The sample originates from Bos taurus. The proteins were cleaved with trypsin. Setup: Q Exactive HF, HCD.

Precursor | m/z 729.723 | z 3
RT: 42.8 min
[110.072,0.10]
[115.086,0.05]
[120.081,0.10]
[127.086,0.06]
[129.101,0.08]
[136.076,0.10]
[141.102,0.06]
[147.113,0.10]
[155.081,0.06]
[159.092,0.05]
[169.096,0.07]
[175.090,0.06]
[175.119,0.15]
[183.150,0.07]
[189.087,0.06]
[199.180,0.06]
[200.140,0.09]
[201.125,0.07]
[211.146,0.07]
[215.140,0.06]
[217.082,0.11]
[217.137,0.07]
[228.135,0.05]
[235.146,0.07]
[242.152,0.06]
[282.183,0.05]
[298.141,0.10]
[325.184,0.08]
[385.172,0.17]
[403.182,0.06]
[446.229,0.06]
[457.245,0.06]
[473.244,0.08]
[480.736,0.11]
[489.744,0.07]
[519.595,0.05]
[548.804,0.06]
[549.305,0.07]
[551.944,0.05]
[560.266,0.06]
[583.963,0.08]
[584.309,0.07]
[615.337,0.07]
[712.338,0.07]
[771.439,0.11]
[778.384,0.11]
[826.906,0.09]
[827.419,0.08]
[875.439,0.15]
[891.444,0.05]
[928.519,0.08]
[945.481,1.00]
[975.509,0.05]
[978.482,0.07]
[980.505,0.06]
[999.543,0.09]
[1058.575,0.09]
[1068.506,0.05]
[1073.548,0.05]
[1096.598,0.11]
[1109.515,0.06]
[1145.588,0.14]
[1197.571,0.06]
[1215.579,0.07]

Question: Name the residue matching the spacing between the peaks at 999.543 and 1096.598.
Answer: Between the peaks lies a gap of 97.055, matching proline (P), for which the residue mass is 97.053.

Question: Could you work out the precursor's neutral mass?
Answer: 2186.147 Da [(m/z − 1.00728) × 3].

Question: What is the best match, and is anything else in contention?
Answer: AAVVHHFESLPAGSTLIFYK
Chance of being right: 0.99

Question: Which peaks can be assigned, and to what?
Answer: b9-H2O 2+ 480.74, y10 1096.60, imm. Y 136.08, y1 147.11, imm. F 120.08, imm. H 110.07, y19 2+ 1058.58, y9 999.54, y1-H2O 129.10, y8 928.52, b9 2+ 489.74, y10 2+ iso1 549.31, b6 615.34, b9 978.48, b3 242.15, y10 2+ 548.80, y3 457.25, b8 2+ 446.23, int LPA 282.18, b10-H2O 1073.55, a2 115.09, b8 891.44

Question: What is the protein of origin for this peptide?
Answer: TOR1AIP2 protein (TOR1AIP2, A5PKH0), residues 360 to 379.

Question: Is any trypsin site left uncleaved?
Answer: Missed cleavages: none.

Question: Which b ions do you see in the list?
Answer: b3, b6, b8 and b9.